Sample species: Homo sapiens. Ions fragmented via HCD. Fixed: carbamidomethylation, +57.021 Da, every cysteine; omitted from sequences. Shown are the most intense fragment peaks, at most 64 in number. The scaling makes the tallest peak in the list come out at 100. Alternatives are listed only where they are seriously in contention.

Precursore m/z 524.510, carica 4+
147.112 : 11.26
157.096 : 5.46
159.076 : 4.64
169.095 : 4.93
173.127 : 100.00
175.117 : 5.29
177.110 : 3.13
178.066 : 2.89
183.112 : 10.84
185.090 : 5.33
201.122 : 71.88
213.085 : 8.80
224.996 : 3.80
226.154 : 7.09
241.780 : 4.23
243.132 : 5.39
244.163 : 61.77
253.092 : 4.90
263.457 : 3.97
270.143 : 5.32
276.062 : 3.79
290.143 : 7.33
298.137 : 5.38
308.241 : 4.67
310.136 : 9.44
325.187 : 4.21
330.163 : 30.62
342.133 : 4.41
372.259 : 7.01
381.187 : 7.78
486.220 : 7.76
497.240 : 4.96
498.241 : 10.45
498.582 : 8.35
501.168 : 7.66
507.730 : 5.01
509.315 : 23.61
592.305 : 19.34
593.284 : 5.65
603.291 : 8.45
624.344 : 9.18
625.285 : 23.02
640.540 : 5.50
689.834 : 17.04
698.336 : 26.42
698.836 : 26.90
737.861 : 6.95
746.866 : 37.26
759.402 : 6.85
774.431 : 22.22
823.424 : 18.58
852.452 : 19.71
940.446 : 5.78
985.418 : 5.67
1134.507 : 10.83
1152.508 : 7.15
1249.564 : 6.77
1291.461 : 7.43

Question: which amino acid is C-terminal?
Lysine, i.e. K.

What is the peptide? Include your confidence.
SLEVSSPPDTTEEVDHKPK
Confidence: confident, 99%
Could also be: none close

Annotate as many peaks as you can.
m/z 173.127: a2
m/z 201.122: b2
m/z 244.163: y2
m/z 746.866: y13^2
m/z 330.163: b3
m/z 698.836: y12^2+i
m/z 698.336: y12^2
m/z 509.315: y4
m/z 852.452: y7
m/z 592.305: y10^2
m/z 147.112: y1
m/z 183.112: b2-18
m/z 498.241: y13^3
m/z 310.136: PPD internal
m/z 624.344: y5
m/z 213.085: PD internal
m/z 603.291: b6
m/z 381.187: DHK internal
m/z 226.154: y2-18
m/z 372.259: y3
m/z 737.861: y13-18^2
m/z 157.096: SP-28 internal
m/z 243.132: LE internal
m/z 185.090: SP internal
m/z 253.092: DH internal

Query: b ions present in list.
b2, b3 and b6.

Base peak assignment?
The signal at m/z 173.127 corresponds to a2, namely the first 2 residues (SL), charge 1+, minus CO.

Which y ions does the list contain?
y1, y2, y3, y4, y5, y7, y10, y12 and y13.

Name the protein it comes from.
Na(+)/H(+) exchange regulatory cofactor NHE-RF3 (PDZK1, Q5T2W1), residues 359 to 377.